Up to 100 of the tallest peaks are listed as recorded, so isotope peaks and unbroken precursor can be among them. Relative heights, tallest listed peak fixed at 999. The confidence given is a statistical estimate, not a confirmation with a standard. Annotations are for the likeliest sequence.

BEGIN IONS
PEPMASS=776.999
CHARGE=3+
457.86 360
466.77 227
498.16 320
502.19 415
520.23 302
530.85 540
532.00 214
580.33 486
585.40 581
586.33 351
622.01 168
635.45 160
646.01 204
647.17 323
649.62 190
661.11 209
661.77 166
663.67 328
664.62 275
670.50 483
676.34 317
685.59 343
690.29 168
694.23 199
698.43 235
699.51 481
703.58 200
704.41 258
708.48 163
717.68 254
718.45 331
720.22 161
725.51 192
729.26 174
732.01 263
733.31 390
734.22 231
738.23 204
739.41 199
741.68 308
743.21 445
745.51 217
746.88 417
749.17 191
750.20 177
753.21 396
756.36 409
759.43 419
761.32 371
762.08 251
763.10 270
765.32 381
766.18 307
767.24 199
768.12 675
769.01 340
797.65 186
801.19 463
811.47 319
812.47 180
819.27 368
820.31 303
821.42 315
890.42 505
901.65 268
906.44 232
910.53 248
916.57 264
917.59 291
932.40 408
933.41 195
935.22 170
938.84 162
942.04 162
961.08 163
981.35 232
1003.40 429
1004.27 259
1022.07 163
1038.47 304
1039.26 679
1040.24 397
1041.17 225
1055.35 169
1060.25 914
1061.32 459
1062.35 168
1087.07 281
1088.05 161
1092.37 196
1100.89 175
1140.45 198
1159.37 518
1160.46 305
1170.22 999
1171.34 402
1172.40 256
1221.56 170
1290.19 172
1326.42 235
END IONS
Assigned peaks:
761.32 y6
890.42 y7 +E
1039.26 y8 +C(mmts)
1170.22 y9 +M
635.45 y10++ +V
1326.42 y11 +G
663.67 y11++
699.51 y12++ +A
916.57 y16++
1038.47 y18++ +ED
1087.07 y19++ +P
498.16 b4
819.27 b7 +C(mmts)AT
932.40 b8 +I
1003.40 b9 +A
502.19 b9++
1060.25 b10 +G
530.85 b10++
1159.37 b11 +V
580.33 b11++
646.01 b12++ +M
720.22 b13++ +C(mmts)
466.77 b8++ or y12+++
647.17 y5 or b5
933.41 b8 M+1
1004.27 b9 M+1
1040.24 y8 M+1
1061.32 b10 M+1
1160.46 b11 M+1
1171.34 y9 M+1
Hits:
- RPEDC(mmts)ATIAGVMC(mmts)ENDEQKK (prob. 99%)
Chemical formula: C91H153N27O34S5
Explained intensity: 39%
Bond coverage: 11 of 19
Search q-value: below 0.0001
Organism: Bemisia tabaci
Precursor neutral mass: 2327.975 Da
Order not shown by the fragments: E3-D4, C5-T7, N15-K20

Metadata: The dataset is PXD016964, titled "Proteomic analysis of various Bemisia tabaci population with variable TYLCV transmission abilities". Derived from Bemisia tabaci. Experimental condition: material: whole adult insects; medium: cotton seedlings. enzyme=trypsin. For these measurements the instrument was LTQ Orbitrap Velos. Fragment masses are of low resolution, good to about 0.5 m/z.